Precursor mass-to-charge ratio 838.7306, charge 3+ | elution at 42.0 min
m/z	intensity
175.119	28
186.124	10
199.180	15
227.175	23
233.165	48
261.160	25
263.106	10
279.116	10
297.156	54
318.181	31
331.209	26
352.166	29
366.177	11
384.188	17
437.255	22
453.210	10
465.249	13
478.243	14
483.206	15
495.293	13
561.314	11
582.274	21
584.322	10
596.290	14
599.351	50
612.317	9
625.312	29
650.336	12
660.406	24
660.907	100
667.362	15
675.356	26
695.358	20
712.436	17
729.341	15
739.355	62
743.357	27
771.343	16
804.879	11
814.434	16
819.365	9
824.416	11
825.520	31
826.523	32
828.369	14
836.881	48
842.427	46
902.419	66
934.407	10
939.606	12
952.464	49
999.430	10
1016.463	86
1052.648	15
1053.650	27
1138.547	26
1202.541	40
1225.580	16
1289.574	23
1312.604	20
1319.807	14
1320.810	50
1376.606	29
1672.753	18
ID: FLGFFMVPAQSSWNYNFM(+15.99)GVR, 0.99
Modifications: oxidation on M18
Molecular formula: C119H164N28O29S2
Explained intensity: 64%
Bonds covered: 16 of 20
Protein: Pre-mRNA-processing-splicing factor 8 (PRPF8, Q6P2Q9)
Location: 2267-2287
What each peak is: 175.119 is y1; 331.209 is y3; 478.243 is y4; 625.312 is y5; 739.355 is y6; 902.419 is y7; 1016.463 is y8; 1202.541 is y9; 1289.574 is y10; 1376.606 is y11; 1672.753 is y14; 836.881 is y14++; 261.160 is b2; 318.181 is b3; 465.249 is b4; 612.317 is b5; 743.357 is b6; 842.427 is b7; 561.314 is y5-CH4SO; 675.356 is y6-CH4SO; 952.464 is y8-CH4SO; 999.430 is y8-NH3; 1138.547 is y9-CH4SO; 1225.580 is y10-CH4SO; 1312.604 is y11-CH4SO; 804.879 is y14-CH4SO++; 828.369 is y14-NH3++; 824.416 is b7-H2O; 233.165 is a2; 437.255 is a4; 584.322 is a5; 814.434 is a7; 279.116 is int FM; 297.156 is int PAQ; 352.166 is int GFF; 384.188 is int PAQS; 483.206 is int GFFM

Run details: The biological source of the sample is Homo sapiens. The sample: strain: HEK293T; material: cells; treatment: MAGED2 wild type bait; genotype: MAGED2 wild type. Digestion protease: trypsin. The peptide ions were fragmented by HCD.